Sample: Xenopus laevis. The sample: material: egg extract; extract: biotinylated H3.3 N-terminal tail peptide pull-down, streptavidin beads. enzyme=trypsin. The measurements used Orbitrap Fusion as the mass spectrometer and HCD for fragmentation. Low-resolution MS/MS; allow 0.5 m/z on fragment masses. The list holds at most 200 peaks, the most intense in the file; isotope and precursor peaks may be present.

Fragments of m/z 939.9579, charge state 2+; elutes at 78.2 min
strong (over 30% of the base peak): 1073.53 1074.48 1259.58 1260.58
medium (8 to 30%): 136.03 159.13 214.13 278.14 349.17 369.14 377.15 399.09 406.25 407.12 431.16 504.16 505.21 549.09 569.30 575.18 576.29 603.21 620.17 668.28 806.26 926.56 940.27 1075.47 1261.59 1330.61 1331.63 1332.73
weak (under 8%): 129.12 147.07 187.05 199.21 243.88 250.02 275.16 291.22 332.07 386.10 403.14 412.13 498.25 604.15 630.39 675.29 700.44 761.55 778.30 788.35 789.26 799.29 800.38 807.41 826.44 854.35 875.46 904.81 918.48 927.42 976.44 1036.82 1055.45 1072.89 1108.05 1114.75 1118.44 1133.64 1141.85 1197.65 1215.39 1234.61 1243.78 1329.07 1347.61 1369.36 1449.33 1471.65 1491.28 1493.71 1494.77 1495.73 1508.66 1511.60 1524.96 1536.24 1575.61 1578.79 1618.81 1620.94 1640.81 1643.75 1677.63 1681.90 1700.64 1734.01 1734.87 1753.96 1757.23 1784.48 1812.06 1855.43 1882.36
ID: GDVNYAWPTAEVAVMGAK - 99%
Molecular formula: C84H127N21O26S
Error: +1.6 ppm
Matched intensity: 58%
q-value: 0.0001
Precursor neutral mass: 1877.901 Da
Annotation: 129.12 = y1-H2O, 136.03 = immonium Y, 147.07 = y1, 159.13 = immonium W, 275.16 = y3, 369.14 = b4-NH3, 386.10 = b4, 406.25 = y4, 505.21 = y5, 549.09 = b5, 576.29 = y6, 603.21 = b6-NH3, 604.15 = b6-NH3 isotope, 620.17 = b6, 630.39 = y12++, 675.29 = y7, 778.30 = a7, 788.35 = b7-H2O, 789.26 = b7-NH3, 806.26 = b7, 807.41 = b7 isotope, 976.44 = y10, 1055.45 = y11-H2O, 1073.53 = y11, 1074.48 = y11 isotope, 1075.47 = b10, 1259.58 = y12, 1260.58 = y12 isotope, 1330.61 = y13, 1331.63 = y13 isotope